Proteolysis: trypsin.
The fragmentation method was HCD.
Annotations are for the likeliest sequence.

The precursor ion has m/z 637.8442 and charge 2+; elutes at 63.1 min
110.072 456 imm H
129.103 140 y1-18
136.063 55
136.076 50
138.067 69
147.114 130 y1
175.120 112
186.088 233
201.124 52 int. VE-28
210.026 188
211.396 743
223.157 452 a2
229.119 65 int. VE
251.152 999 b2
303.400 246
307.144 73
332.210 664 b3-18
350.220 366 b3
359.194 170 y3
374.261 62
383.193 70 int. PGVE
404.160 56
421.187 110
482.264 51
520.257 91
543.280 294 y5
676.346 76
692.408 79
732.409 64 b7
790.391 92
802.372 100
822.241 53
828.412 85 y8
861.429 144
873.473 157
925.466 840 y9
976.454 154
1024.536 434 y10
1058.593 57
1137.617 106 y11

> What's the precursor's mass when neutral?
M = (m/z − 1.00728) × 2 = 1273.674 Da.

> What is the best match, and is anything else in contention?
{"HLVPGVEPSPDK": "99%"}